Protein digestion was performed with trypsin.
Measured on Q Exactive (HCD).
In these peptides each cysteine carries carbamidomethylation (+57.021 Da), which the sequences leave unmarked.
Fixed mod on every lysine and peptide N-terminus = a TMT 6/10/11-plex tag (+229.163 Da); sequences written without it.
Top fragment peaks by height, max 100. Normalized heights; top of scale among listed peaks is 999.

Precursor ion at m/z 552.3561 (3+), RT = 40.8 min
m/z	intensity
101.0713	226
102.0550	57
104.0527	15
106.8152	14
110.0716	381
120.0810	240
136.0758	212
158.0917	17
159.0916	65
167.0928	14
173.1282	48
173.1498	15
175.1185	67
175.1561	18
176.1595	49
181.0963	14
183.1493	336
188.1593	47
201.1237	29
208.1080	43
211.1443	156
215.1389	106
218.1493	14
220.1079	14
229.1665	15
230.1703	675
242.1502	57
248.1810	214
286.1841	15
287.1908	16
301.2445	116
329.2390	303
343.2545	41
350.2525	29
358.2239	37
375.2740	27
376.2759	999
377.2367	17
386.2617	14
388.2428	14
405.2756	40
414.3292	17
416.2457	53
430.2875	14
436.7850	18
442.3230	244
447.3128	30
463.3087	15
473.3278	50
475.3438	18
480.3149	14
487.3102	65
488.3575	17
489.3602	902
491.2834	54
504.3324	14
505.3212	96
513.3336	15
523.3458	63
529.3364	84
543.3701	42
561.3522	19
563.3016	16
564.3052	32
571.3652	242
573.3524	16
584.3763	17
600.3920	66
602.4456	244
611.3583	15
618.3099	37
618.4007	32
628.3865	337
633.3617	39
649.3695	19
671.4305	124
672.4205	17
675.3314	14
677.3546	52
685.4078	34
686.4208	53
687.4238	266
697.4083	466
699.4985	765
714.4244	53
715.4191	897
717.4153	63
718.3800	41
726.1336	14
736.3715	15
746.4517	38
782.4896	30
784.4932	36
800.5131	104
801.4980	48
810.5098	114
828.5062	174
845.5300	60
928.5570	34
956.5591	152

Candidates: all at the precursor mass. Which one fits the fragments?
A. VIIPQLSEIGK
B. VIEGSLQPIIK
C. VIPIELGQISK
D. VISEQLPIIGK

B
Matches among the b and y ions: 3 for A, 12 for B, 4 for C and 3 for D.

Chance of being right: 0.99
Annotated peaks: 101.0713 (imm Q), 102.0550 (imm E), 173.1282 (internal-SL-CO), 183.1493 (internal-PI-CO), 201.1237 (internal-SL), 211.1443 (internal-PI), 230.1703 (cleaved tag), 242.1502 (internal-LQ), 301.2445 (a1), 329.2390 (b1), 350.2525 (y4^2), 376.2759 (y1), 414.3292 (a2), 442.3230 (b2), 489.3602 (y2), 543.3701 (a3), 571.3652 (b3), 600.3920 (a4), 602.4456 (y3), 628.3865 (b4), 687.4238 (a5), 697.4083 (b5-H2O), 699.4985 (y4), 715.4191 (b5), 800.5131 (a6), 828.5062 (b6), 956.5591 (b7)